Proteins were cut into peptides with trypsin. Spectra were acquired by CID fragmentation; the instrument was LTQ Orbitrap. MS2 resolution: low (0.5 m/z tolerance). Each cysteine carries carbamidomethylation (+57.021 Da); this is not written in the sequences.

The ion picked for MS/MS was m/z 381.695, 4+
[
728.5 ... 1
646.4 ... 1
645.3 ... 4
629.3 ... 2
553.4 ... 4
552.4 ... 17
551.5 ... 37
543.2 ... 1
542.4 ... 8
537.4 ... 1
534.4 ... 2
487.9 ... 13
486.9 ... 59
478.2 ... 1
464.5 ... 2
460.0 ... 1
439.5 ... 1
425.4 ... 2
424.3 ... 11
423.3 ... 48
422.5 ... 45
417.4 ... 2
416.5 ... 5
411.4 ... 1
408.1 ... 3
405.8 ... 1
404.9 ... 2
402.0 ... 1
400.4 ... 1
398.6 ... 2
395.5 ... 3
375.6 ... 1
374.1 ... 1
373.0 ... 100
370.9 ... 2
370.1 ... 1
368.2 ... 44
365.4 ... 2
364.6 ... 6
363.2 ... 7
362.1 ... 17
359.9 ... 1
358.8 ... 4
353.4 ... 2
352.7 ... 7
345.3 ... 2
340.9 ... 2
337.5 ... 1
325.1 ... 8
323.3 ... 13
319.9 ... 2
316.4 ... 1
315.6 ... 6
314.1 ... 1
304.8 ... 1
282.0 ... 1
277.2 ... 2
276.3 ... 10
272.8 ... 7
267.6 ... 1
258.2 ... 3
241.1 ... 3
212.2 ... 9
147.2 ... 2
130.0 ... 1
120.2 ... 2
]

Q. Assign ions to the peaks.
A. 147.2 -> y1 +K | 276.3 -> y2 +E | 423.3 -> y3 +F | 212.2 -> y3 2+ | 340.9 -> b6 2+ | 422.5 -> b7 2+ +Y | 486.9 -> b8 2+ +E | 551.5 -> b9 2+ +E | 368.2 -> b9 3+ | 258.2 -> y2-H2O | 534.4 -> y4-H2O | 362.1 -> b9-H2O 3+ | 345.3 -> a3 | 120.2 -> imm. F | 424.3 -> y3 isotope

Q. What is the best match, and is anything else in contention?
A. KLMHVAYEEFEK
Certainty: 99%
Runners-up: -

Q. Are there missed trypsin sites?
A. The peptide has 1, after K1.

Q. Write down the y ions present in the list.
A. y1, y2 and y3.

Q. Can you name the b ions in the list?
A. b6, b7, b8 and b9.

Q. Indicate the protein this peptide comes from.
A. Cytoplasmic dynein 1 heavy chain 1 (Dync1h1, Q9JHU4), residues 398 to 409.